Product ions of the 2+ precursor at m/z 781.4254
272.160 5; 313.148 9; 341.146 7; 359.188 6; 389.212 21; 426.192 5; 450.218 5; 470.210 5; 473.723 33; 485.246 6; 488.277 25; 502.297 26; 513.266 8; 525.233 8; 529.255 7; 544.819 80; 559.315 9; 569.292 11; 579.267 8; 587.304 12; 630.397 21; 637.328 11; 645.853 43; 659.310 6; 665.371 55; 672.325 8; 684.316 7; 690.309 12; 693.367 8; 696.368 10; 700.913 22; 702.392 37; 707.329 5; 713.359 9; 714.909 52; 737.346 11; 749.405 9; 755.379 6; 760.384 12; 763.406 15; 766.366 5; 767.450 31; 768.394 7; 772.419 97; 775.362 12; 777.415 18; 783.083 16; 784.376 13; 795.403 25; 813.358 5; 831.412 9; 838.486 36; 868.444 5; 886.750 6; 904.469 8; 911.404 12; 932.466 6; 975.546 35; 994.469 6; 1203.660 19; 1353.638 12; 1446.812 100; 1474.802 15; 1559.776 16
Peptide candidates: {"SALSDLHAHKLRVD": 0.99}
Formula: C67H112N22O21
Theoretical neutral mass: 1560.8372 Da
Explained intensity: 57%
Bonds covered: 13 of 13
Measured neutral mass: 1560.836 Da
Matched peaks:
y3 389.21
y4 502.30
y5 630.40
y6 767.45
y7 838.49
y8 975.55
y8(2+) 488.28
y9(2+) 544.82
y10 1203.66
y11(2+) 645.85
y12(2+) 702.39
y13 1474.80
b3 272.16
b4 359.19
b6 587.30
b8 795.40
b9 932.47
b12(2+) 665.37
b13(2+) 714.91
y11-NH3(2+) 637.33
b6-H2O 569.29
precursor-H2O(2+) 772.42

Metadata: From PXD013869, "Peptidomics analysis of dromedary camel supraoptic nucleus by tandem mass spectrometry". The sample analysed here came from Camelus dromedarius. Seasonal peptidomics of the dromedary camel supraoptic nucleus, part of a study linking hypothalamo-neurohypophyseal system adaptation to summer dehydration. Tissue extracts from summer (n=3) and winter (n=4) animals were pooled by season, fractionated by HPLC, and peptide-containing fractions were characterized by LC-MS/MS for qualitative comparison. Experimental condition: run type: fraction series; material: supraoptic nucleus; setting: summer; extract: aqueous 2,5-dihydroxybenzoic acid extract, C18 HPLC fraction. These peptides were analyzed without prior protease digestion. The experiment used impact HD as its mass spectrometer.